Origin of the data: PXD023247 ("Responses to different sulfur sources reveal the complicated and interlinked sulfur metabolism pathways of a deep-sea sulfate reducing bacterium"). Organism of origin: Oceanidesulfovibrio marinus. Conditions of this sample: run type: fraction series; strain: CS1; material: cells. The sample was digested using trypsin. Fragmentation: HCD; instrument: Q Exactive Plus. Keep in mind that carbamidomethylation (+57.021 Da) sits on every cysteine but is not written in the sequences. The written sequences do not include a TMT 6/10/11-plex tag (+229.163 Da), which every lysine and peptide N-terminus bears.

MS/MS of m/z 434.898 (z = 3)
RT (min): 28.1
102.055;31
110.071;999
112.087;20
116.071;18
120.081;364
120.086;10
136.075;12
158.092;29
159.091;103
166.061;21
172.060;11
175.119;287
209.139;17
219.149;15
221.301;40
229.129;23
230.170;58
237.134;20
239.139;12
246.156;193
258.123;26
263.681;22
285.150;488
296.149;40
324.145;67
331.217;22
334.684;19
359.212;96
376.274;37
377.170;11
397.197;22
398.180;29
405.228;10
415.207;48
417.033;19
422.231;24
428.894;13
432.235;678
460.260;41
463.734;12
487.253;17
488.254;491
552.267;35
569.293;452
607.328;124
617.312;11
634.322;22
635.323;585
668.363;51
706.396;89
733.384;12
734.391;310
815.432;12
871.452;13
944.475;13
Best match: EEFVHWAR
Confidence in the match: 0.99
Could also be: n/a
Mods: only the fixed ones
Monoisotopic mass: 1301.6720 Da
Intensity explained: 94%
Cleavages seen: 7 of 7
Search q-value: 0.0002
Identified fragments:
imm. E	102.055
imm. H	110.071
imm. R-NH3	112.087
imm. F	120.081
y(1)-NH3	158.092
imm. W	159.091
y(1)	175.119
int(VH-CO)	209.139
y(2)-NH3	229.129
intact tag	230.170
int(VH)	237.134
y(2)	246.156
int(WA)	258.123
y(4)^2	285.150
int(HW-CO)	296.149
int(HW)	324.145
a(1)	331.217
y(5)^2	334.684
b(1)	359.212
y(3)-NH3	415.207
precursor-H2O^3	428.894
y(3)	432.235
a(2)	460.260
y(7)-H2O^2	463.734
b(2)	488.254
y(4)-NH3	552.267
y(4)	569.293
a(3)	607.328
b(3)-H2O	617.312
b(3)	635.323
y(5)	668.363
a(4)	706.396
b(4)	734.391
y(6)	815.432
b(5)	871.452
y(7)	944.475